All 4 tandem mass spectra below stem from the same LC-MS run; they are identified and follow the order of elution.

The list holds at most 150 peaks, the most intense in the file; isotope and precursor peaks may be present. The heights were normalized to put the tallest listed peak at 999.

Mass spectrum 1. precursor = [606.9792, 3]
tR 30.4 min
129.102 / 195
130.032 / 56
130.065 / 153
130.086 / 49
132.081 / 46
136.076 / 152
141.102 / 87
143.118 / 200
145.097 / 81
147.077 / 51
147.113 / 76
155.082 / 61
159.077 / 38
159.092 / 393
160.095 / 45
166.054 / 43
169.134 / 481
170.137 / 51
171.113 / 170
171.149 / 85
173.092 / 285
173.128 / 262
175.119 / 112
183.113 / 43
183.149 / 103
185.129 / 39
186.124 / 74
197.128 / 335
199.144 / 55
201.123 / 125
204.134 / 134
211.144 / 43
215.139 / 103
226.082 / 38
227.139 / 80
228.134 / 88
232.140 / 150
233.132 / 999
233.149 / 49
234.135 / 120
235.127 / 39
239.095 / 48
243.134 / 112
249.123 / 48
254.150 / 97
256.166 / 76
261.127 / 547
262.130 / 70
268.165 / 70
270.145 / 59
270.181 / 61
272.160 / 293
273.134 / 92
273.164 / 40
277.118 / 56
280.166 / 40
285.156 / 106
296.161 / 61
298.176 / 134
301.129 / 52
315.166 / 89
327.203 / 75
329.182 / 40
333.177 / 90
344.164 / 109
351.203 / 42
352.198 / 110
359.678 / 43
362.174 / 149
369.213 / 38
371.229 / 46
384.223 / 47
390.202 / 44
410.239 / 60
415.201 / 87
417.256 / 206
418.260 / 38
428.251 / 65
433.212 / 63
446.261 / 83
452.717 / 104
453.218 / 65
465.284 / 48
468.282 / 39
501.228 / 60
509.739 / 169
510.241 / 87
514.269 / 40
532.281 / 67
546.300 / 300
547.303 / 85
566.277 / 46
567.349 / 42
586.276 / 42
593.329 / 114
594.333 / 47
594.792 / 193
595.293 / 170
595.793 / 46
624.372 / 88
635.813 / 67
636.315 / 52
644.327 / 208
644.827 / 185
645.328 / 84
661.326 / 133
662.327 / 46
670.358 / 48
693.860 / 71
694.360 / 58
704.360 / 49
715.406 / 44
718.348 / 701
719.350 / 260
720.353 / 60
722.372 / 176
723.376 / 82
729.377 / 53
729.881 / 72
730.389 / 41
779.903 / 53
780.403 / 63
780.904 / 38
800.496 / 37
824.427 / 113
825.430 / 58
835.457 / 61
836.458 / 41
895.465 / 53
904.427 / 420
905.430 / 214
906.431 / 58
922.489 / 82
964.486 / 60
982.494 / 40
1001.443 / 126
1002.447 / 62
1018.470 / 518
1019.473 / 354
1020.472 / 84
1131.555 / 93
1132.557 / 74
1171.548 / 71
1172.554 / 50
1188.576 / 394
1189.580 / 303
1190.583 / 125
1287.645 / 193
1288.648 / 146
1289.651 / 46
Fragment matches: 143.118 AV-CO internal | 145.097 TA-CO internal | 155.082 TA-H2O internal | 159.092 imm. W | 160.095 imm. W M+1 | 171.113 AV internal | 171.149 VV-CO internal | 173.092 TA internal | 175.119 y1 | 186.124 GK internal | 197.128 b2-CH4SO | 199.144 VV internal | 228.134 IN internal | 232.140 y2 | 233.132 a2 | 234.135 a2 M+1 | 254.150 TAV-H2O internal | 256.166 VVG internal | 261.127 b2 | 262.130 b2 M+1 | 270.181 AVV internal | 272.160 TAV internal | 273.134 NW-CO internal | 273.164 TAV internal M+1 | 285.156 GIN internal | 298.176 b3-CH4SO | 301.129 NW internal | 315.166 EGK internal | 327.203 AVVG internal | 344.164 b3-H2O | 359.678 y7 2+ | 362.174 b3 | 369.213 b4-CH4SO | 371.229 TAVV internal | 384.223 VGIN internal | 415.201 b4-H2O | 417.256 y4 | 418.260 y4 M+1 | 433.212 b4 | 452.717 y8 2+ | 453.218 y8 2+ M+1 | 468.282 b5-CH4SO | 501.228 y9-NH3 2+ | 509.739 y9 2+ | 510.241 y9 2+ M+1 | 514.269 b5-H2O | 532.281 b5 | 546.300 y5 | 547.303 y5 M+1 | 566.277 y10 2+ | 567.349 b6-CH4SO | 586.276 y11-NH3 2+ | 594.792 y11 2+ | 595.293 y11 2+ M+1 | 595.793 y11 2+ M+2 | 624.372 b7-CH4SO | 635.813 y12-NH3 2+ | 636.315 y12-NH3 2+ M+1 | 644.327 y12 2+ | 644.827 y12 2+ M+1 | 645.328 y12 2+ M+2 | 661.326 y6 | 662.327 y6 M+1 | 670.358 b7-H2O | 693.860 y13 2+ | 694.360 y13 2+ M+1 | 718.348 y7 | 719.350 y7 M+1 | 720.353 y7 M+2 | 729.377 y14 2+ | 729.881 y14 2+ M+1 | 730.389 y14 2+ M+2 | 779.903 y15 2+ | 780.403 y15 2+ M+1 | 780.904 y15 2+ M+2 | 904.427 y8 | 905.430 y8 M+1 | 906.431 y8 M+2 | 1001.443 y9-NH3 | 1002.447 y9-NH3 M+1 | 1018.470 y9 | 1019.473 y9 M+1 | 1020.472 y9 M+2 | 1131.555 y10 | 1132.557 y10 M+1 | 1171.548 y11-NH3 | 1172.554 y11-NH3 M+1 | 1188.576 y11 | 1189.580 y11 M+1 | 1190.583 y11 M+2 | 1287.645 y12 | 1288.648 y12 M+1 | 1289.651 y12 M+2
Candidate: M(ox)LTAVVGINWGDEGKGR (99%)
Matched intensity: 74%; Observed mass: 1817.916 Da
Looks chimeric with: ITHISTGGGASLEFLEGK [z=3] - 147.113 y1 | 204.134 y2 | 215.139 b2 | 333.177 y3 | 352.198 b3 | 446.261 y4 | 465.284 b4 | 593.329 y5 | 722.372 y6 | 824.427 b9 | 835.457 y7 | 895.465 b10 | 922.489 y8 | 982.494 b11

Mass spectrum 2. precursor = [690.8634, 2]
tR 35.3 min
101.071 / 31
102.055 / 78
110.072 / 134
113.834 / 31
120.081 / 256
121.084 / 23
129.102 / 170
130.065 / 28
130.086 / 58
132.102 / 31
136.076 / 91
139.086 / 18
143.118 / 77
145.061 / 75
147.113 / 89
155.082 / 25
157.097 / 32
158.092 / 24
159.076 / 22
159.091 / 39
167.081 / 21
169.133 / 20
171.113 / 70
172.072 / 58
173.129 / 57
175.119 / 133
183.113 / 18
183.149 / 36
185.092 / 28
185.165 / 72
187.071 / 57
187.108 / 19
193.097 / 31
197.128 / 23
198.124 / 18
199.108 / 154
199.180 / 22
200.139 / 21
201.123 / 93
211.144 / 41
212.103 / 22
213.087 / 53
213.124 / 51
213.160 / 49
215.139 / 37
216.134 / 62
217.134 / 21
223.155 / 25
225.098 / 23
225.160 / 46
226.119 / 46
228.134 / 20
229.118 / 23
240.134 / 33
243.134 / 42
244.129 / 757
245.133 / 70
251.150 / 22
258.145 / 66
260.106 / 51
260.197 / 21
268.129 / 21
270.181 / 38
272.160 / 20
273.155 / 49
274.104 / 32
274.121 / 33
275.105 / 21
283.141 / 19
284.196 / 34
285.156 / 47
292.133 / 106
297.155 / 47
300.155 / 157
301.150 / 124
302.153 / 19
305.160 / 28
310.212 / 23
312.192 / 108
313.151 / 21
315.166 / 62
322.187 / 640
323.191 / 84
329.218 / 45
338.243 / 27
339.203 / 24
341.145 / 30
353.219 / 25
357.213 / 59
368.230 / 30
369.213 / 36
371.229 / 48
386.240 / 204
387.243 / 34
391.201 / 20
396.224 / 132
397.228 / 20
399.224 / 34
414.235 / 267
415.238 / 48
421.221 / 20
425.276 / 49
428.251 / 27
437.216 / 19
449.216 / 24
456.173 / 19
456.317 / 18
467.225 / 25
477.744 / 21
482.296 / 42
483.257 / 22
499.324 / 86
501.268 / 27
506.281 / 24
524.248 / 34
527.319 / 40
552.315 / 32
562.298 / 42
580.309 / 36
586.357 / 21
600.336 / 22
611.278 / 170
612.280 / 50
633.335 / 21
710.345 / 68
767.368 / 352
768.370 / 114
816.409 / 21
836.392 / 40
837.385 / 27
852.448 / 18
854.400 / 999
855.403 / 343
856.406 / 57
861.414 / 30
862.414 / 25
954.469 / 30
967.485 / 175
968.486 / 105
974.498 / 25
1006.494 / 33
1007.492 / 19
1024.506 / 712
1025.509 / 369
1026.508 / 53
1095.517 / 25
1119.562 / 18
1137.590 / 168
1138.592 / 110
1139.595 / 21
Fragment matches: 120.081 imm. F | 121.084 imm. F M+1 | 129.102 GV-CO internal | 143.118 LG-CO internal | 145.061 b2 | 157.097 GV internal | 158.092 y1-NH3 | 171.113 LG internal | 173.129 IS-CO internal | 175.119 y1 | 183.113 IS-H2O internal | 185.165 VL-CO internal | 187.108 VS internal | 201.123 IS internal | 213.160 VL internal | 216.134 a3 | 226.119 b3-H2O | 240.134 GIS-H2O internal | 244.129 b3 | 245.133 b3 M+1 | 258.145 GIS internal | 270.181 GVL internal | 284.196 LGI internal | 305.160 y2-NH3 | 315.166 GISG internal | 322.187 y2 | 323.191 y2 M+1 | 329.218 a4 | 339.203 b4-H2O | 357.213 b4 | 371.229 LGIS internal | 386.240 a5 | 387.243 a5 M+1 | 396.224 b5-H2O | 397.228 b5-H2O M+1 | 414.235 b5 | 415.238 b5 M+1 | 437.216 y3 | 499.324 a6 | 524.248 y4 | 527.319 b6 | 611.278 y5 | 612.280 y5 M+1 | 710.345 y6 | 767.368 y7 | 768.370 y7 M+1 | 836.392 y8-H2O | 854.400 y8 | 855.403 y8 M+1 | 856.406 y8 M+2 | 967.485 y9 | 968.486 y9 M+1 | 1006.494 y10-H2O | 1007.492 y10-H2O M+1 | 1024.506 y10 | 1025.509 y10 M+1 | 1026.508 y10 M+2 | 1137.590 y11 | 1138.592 y11 M+1 | 1139.595 y11 M+2
Candidate: SGVLGISGVSSDFR (99%)
Matched intensity: 70%; Observed mass: 1379.712 Da

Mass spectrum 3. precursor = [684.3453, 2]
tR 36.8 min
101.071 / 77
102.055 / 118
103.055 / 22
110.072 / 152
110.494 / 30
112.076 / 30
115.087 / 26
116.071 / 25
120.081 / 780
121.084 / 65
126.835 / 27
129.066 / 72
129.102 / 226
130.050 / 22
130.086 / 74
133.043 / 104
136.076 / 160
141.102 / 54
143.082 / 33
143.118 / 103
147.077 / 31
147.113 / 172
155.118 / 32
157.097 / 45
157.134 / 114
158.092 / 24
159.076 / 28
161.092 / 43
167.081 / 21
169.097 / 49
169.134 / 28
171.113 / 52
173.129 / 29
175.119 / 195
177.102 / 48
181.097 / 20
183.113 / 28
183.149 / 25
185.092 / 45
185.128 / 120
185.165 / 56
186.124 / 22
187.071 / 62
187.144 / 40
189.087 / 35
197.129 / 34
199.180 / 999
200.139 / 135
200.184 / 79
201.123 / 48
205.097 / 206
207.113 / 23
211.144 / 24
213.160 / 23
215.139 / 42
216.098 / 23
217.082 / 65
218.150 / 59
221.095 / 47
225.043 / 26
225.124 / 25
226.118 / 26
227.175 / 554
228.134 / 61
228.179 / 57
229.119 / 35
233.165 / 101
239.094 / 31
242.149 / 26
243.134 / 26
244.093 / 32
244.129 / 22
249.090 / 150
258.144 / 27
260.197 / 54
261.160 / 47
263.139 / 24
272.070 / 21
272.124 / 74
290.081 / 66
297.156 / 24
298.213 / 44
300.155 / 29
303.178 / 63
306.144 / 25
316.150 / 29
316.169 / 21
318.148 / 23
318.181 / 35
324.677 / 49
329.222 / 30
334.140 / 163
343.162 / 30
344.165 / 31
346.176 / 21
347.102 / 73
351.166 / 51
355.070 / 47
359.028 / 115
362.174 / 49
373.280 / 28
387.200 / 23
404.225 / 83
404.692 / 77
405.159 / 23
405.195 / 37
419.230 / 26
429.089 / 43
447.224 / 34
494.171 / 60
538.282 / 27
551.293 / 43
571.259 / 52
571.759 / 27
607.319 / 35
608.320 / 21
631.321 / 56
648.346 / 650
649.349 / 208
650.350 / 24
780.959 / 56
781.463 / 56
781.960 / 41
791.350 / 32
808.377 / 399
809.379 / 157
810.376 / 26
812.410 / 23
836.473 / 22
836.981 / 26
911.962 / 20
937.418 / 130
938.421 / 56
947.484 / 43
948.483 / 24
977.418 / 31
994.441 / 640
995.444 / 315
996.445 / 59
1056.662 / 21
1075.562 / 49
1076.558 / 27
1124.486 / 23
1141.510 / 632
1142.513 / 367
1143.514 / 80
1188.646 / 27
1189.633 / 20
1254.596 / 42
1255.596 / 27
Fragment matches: 101.071 imm. Q | 102.055 imm. E | 120.081 imm. F | 121.084 imm. F M+1 | 133.043 imm. C(cam) | 158.092 y1-NH3 | 159.076 GE-CO internal | 175.119 y1 | 177.102 FG-CO internal | 187.071 GE internal | 199.180 a2 | 200.184 a2 M+1 | 205.097 FG internal | 227.175 b2 | 228.179 b2 M+1 | 233.165 LF-CO internal | 261.160 LF internal | 272.070 EC(cam)-H2O internal | 290.081 EC(cam) internal | 303.178 y2 | 318.181 LFG internal | 324.677 y5 2+ | 334.140 FGE internal | 346.176 PFT internal | 347.102 GEC(cam) internal | 387.200 y3-NH3 | 404.225 y3 | 404.692 y6 2+ | 405.159 C(cam)PF internal | 405.195 y6 2+ M+1 | 447.224 LFGE internal | 494.171 FGEC(cam) internal | 551.293 y4 | 571.259 y9 2+ | 571.759 y9 2+ M+1 | 631.321 y5-NH3 | 648.346 y5 | 649.349 y5 M+1 | 650.350 y5 M+2 | 791.350 y6-NH3 | 808.377 y6 | 809.379 y6 M+1 | 810.376 y6 M+2 | 937.418 y7 | 938.421 y7 M+1 | 977.418 y8-NH3 | 994.441 y8 | 995.444 y8 M+1 | 996.445 y8 M+2 | 1124.486 y9-NH3 | 1141.510 y9 | 1142.513 y9 M+1 | 1143.514 y9 M+2 | 1254.596 y10 | 1255.596 y10 M+1
Candidate: LLFGEC(cam)PFTQR (99%)
Matched intensity: 66%; Observed mass: 1366.676 Da

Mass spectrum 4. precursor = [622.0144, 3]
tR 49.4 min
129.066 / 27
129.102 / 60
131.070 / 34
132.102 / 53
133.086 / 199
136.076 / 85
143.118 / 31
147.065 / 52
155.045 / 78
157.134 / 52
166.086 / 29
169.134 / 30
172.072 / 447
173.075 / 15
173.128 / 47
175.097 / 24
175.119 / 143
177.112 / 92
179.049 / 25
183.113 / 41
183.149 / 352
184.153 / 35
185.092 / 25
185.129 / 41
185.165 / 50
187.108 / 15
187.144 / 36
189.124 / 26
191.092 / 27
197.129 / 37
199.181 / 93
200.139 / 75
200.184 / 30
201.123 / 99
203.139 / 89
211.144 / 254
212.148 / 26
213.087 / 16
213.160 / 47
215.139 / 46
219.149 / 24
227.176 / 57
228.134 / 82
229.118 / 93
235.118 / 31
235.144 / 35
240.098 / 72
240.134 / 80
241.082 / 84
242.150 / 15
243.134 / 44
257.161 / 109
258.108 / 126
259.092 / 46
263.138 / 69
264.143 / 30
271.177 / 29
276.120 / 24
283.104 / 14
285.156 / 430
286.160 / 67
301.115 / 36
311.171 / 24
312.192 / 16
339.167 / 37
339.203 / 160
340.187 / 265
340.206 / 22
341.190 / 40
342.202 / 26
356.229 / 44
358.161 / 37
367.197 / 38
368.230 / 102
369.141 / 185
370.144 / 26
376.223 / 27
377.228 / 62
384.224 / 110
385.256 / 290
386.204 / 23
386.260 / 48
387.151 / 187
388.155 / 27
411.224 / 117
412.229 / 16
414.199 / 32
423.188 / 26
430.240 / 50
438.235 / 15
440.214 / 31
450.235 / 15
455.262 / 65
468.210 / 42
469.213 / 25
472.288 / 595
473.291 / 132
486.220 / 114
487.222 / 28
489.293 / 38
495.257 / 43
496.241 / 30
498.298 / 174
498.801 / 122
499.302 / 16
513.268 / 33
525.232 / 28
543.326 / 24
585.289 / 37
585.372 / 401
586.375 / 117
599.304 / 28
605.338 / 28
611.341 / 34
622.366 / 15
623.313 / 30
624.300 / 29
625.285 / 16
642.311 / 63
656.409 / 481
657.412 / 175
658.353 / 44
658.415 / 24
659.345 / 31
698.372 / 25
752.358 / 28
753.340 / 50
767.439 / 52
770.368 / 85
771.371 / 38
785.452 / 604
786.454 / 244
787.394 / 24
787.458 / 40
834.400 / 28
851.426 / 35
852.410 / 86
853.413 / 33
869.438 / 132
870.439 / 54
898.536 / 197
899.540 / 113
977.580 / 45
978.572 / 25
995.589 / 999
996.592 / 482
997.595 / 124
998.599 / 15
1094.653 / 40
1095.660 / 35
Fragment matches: 155.045 b2-NH3 | 157.134 AL-CO internal | 169.134 VP-CO internal | 172.072 b2 | 173.075 b2 M+1 | 173.128 LS-CO internal | 175.119 y1 | 183.113 LS-H2O internal | 183.149 PL-CO internal | 184.153 PL-CO internal M+1 | 185.092 SP internal | 185.129 AL internal | 185.165 LV-CO internal | 197.129 VP internal | 201.123 LS internal | 211.144 PL internal | 212.148 PL internal M+1 | 213.160 LV internal | 215.139 LE-CO internal | 228.134 y4-NH3 2+ | 229.118 VE internal | 240.098 EQ-H2O internal | 241.082 EE-H2O internal | 243.134 LE internal | 257.161 a3 | 258.108 EQ internal | 259.092 EE internal | 271.177 y2-NH3 | 285.156 b3 | 286.160 b3 M+1 | 340.187 PLE internal | 341.190 PLE internal M+1 | 342.202 LVE internal | 356.229 a4 | 358.161 VEE internal | 367.197 b4-NH3 | 368.230 y3-NH3 | 369.141 EEQ-H2O internal | 370.144 EEQ-H2O internal M+1 | 384.224 b4 | 385.256 y3 | 386.260 y3 M+1 | 387.151 EEQ internal | 388.155 EEQ internal M+1 | 411.224 PLEA internal | 412.229 PLEA internal M+1 | 455.262 y4-NH3 | 472.288 y4 | 473.291 y4 M+1 | 486.220 VEEQ internal | 487.222 VEEQ internal M+1 | 489.293 y9-H2O 2+ | 495.257 b5-H2O | 496.241 b5-NH3 | 498.298 y9 2+ | 498.801 y9 2+ M+1 | 499.302 y9 2+ M+2 | 513.268 b5 | 585.372 y5 | 586.375 y5 M+1 | 611.341 PLEALS internal | 624.300 b6-H2O | 625.285 b6-NH3 | 642.311 b6 | 656.409 y6 | 657.412 y6 M+1 | 658.415 y6 M+2 | 752.358 b7-H2O | 753.340 b7-NH3 | 767.439 y7-H2O | 770.368 b7 | 771.371 b7 M+1 | 785.452 y7 | 786.454 y7 M+1 | 787.458 y7 M+2 | 851.426 b8-H2O | 852.410 b8-NH3 | 853.413 b8-NH3 M+1 | 869.438 b8 | 870.439 b8 M+1 | 898.536 y8 | 899.540 y8 M+1 | 977.580 y9-H2O | 995.589 y9 | 996.592 y9 M+1 | 997.595 y9 M+2 | 998.599 y9 M+3 | 1094.653 y10 | 1095.660 y10 M+1
Candidate: GNLVEEQVPLEALSPLR (99%)
Matched intensity: 81%; Observed mass: 1863.021 Da

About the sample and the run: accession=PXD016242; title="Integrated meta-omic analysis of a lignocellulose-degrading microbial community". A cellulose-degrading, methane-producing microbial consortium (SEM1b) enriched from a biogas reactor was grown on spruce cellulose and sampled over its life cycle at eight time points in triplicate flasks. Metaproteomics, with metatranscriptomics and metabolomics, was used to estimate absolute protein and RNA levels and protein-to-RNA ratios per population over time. Recorded for this sample: organism: SEM1b microbial consortium (Ruminiclostridium thermocellum, Coprothermobacter proteolyticus, Methanothermobacter thermautotrophicus and others); material: cells from culture; medium: spruce cellulose medium; time: 38 h. Cleaved with trypsin. Peptides were fragmented with HCD and the spectra were recorded on Q Exactive.